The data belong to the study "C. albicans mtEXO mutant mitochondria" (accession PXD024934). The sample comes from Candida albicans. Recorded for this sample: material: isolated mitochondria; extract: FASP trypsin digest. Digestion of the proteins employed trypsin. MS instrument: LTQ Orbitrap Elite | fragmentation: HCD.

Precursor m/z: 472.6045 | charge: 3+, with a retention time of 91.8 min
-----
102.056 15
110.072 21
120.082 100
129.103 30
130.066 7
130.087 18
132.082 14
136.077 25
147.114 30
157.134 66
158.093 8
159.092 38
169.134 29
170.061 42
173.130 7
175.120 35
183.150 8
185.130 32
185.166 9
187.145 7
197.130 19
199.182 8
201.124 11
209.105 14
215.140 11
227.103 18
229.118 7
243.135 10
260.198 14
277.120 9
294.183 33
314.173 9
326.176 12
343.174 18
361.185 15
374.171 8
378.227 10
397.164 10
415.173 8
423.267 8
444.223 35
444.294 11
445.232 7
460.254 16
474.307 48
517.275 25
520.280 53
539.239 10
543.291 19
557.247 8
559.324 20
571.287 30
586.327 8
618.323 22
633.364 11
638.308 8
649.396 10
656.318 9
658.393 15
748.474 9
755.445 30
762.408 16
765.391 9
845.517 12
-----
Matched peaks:
147.114  y1
260.198  y2
187.145  y3++
649.396  y5
845.517  y7
423.267  y7++
343.174  b3
571.287  b5
129.103  y1-H2O
130.087  y1-NH3
543.291  a5
586.327  int. PVEFI
102.056  Imm-E
120.082  Imm-F
Putative IDs:
1) RGEEVPVEFIIK | 0.99
Mods: none | Theoretical neutral mass: 1414.7820 Da | Bond coverage: 6 of 11 | Protein: Protein SDS23 (SDS24, Q5A744) | Location: 246-257 | Measured neutral mass: 1414.792 Da | Order taken from the database: R1-E3, E4-V5, P6-V7, E8-F9
Probable co-eluting peptide: WPVDLVGR, charge 2, m/z 471.27; its peaks: y1 175.120, y4 444.294, y5 559.324, y6 658.393, y7 755.445